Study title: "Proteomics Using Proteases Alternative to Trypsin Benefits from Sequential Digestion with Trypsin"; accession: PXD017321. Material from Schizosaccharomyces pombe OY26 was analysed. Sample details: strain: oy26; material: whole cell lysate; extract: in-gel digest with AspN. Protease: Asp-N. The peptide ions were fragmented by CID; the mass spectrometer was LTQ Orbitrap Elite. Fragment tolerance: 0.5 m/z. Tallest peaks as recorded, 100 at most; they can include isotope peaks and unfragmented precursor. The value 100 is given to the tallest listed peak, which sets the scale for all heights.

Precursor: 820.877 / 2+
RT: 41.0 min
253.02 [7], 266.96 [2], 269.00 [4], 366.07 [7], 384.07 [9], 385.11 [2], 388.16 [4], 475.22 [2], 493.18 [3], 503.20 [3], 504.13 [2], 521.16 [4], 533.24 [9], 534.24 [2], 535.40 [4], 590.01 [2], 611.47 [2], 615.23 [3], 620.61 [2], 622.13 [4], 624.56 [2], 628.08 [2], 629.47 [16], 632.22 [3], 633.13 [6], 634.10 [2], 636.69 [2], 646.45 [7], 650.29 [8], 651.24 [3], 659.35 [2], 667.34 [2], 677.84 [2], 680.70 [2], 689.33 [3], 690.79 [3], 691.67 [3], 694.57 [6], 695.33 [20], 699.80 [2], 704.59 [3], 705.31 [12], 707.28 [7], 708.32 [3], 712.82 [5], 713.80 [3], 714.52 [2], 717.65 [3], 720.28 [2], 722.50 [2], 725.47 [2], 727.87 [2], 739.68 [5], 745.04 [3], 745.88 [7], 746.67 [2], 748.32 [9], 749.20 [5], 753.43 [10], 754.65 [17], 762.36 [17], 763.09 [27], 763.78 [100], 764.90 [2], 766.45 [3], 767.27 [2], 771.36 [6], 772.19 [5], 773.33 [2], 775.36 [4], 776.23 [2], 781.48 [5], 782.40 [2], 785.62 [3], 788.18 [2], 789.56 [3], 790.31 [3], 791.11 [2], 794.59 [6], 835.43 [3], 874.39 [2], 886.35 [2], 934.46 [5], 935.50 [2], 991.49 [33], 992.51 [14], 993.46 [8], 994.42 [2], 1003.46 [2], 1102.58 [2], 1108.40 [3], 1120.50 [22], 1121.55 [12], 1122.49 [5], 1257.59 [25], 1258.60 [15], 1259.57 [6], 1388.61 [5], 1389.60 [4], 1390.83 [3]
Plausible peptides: {"DHMHEGKC[+57.0215]IRC[+57.0215]VV": "99%"}
PTMs: carbamidomethylation on C8 and carbamidomethylation on C11; Elemental formula: C66H109N23O20S3; Matched intensity: 57%; Cleavages seen: 10 of 12; Source protein: Probable S-(hydroxymethyl)glutathione dehydrogenase 1 (SPBC1539.07c, P78870); Protein positions: 361-373; Taxon: Schizosaccharomyces pombe; Order not fixed by the main ion series: R10-V12
Ions assigned: 253.02 b2, 366.07 b3-H2O, 384.07 b3, 385.11 b3 M+1, 493.18 a4, 503.20 b4-H2O, 521.16 b4, 533.24 y4, 534.24 y4 M+1, 622.13 a5, 629.47 y10^2, 632.22 b5-H2O, 646.45 y5, 650.29 b5, 651.24 b5 M+1, 707.28 b6, 708.32 b6 M+1, 753.43 b12-H2O^2, 762.36 b12^2, 763.78 y12^2, 835.43 b7, 934.46 y7, 935.50 y7 M+1, 991.49 y8, 992.51 y8 M+1, 1102.58 y9-H2O, 1108.40 b9, 1120.50 y9, 1121.55 y9 M+1, 1257.59 y10, 1258.60 y10 M+1, 1388.61 y11, 1389.60 y11 M+1